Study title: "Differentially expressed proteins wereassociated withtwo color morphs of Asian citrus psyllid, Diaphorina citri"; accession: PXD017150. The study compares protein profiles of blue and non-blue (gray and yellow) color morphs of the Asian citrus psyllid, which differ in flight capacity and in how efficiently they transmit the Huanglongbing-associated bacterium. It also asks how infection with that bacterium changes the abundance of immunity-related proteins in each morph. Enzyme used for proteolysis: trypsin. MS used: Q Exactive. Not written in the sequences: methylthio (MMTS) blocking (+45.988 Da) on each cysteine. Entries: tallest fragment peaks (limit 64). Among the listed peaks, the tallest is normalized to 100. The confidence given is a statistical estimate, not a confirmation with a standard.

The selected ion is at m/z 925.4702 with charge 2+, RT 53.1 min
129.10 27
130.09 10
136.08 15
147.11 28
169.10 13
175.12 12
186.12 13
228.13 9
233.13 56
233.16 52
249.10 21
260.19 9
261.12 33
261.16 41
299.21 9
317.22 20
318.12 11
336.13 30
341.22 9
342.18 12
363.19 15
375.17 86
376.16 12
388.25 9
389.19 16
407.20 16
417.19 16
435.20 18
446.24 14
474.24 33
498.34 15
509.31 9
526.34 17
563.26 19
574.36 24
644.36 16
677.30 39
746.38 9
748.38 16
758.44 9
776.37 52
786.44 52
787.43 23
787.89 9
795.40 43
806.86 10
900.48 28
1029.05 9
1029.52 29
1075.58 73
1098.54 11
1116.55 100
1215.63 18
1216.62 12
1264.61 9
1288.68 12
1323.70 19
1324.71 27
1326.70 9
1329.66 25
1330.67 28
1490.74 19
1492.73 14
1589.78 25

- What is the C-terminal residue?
  Lysine, symbol K.

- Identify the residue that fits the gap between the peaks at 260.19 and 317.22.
  The match is glycine (G): gap 57.03, residue mass 57.02.

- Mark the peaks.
  147.11 y1, 260.19 y2, 317.22 y3, 574.36 y6, 786.44 y8, 900.48 y9, 1029.52 y10, 1116.55 y11, 1215.63 y12, 1329.66 y13, 1492.73 y14, 1589.78 y15, 795.40 y15 2+, 261.16 b2, 129.10 y1-H2O, 130.09 y1-NH3, 299.21 y3-H2O, 1098.54 y11-H2O, 233.16 a2, 375.17 internal PYN, 474.24 internal PYNV, 136.08 imm(Y), 1330.67 y13 13C

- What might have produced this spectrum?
    FLPYNVSENPDGSIGIK, probability 99%

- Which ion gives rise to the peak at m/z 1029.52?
  The m/z 1029.52 peak is y10, meaning the last 10 residues (ENPDGSIGIK), charge 1+.

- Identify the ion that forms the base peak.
  What appears at m/z 1116.55 is y11, namely the last 11 residues (SENPDGSIGIK), charge 1+.

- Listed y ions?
  y1, y2, y3, y6, y8, y9, y10, y11, y12, y13, y14 and y15.

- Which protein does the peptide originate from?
  Heat shock 70 kDa protein 4 (LOC103510885, A0A3Q0IWK1), residues 89 to 105.